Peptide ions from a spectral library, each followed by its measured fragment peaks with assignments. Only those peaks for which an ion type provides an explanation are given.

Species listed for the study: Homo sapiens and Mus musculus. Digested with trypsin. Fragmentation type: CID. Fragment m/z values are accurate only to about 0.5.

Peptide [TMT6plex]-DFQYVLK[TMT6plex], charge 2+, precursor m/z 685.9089
- m_z=345.16 | ab=65 | id=b1
- m_z=376.13 | ab=100 | id=y1
- m_z=464.35 | ab=31 | id=a2
- m_z=489.17 | ab=83 | id=y2
- m_z=490.10 | ab=22 | id=y2 13C
- m_z=492.01 | ab=25 | id=b2
- m_z=588.24 | ab=54 | id=y3
- m_z=589.44 | ab=18 | id=y3 13C
- m_z=620.26 | ab=79 | id=b3
- m_z=751.68 | ab=100 | id=y4
- m_z=783.30 | ab=63 | id=b4
- m_z=879.54 | ab=31 | id=y5
- m_z=882.24 | ab=71 | id=b5
- m_z=883.14 | ab=29 | id=b5 13C
- m_z=995.53 | ab=48 | id=b6
- m_z=996.66 | ab=24 | id=b6 13C
- m_z=1026.53 | ab=52 | id=y6
- m_z=1027.40 | ab=20 | id=y6 13C
Posterior probability: 0.99

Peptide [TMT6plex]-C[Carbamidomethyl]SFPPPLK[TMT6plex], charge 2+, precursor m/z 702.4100
- m_z=376.15 | ab=30 | id=y1
- m_z=390.10 | ab=20 | id=b1
- m_z=586.34 | ab=31 | id=y3
- m_z=596.21 | ab=25 | id=a3
- m_z=624.16 | ab=100 | id=b3
- m_z=693.41 | ab=30 | id=parent-H2O++
- m_z=694.33 | ab=51 | id=parent-NH3++
- m_z=780.45 | ab=74 | id=y5
Posterior probability: 0.99

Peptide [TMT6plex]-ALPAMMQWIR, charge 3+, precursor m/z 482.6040
- m_z=175.05 | ab=13 | id=y1
- m_z=288.10 | ab=22 | id=y2
- m_z=301.78 | ab=15 | id=y4++
- m_z=357.10 | ab=23 | id=b5++
- m_z=367.31 | ab=43 | id=y5++
- m_z=422.72 | ab=61 | id=b6++
- m_z=432.83 | ab=36 | id=y6++
- m_z=474.07 | ab=89 | id=y3
- m_z=475.22 | ab=18 | id=y3 13C
- m_z=476.86 | ab=11 | id=parent-H2O+++
- m_z=579.93 | ab=74 | id=b8++
- m_z=582.39 | ab=64 | id=b4
- m_z=602.28 | ab=77 | id=y4
- m_z=603.33 | ab=18 | id=y4 13C
- m_z=636.65 | ab=72 | id=b9++
- m_z=713.40 | ab=100 | id=b5
- m_z=714.38 | ab=28 | id=b5 13C
- m_z=733.30 | ab=38 | id=y5
- m_z=734.33 | ab=7 | id=y5 13C
- m_z=844.41 | ab=7 | id=b6
- m_z=864.31 | ab=6 | id=y6
- m_z=972.42 | ab=7 | id=b7
Posterior probability: 0.99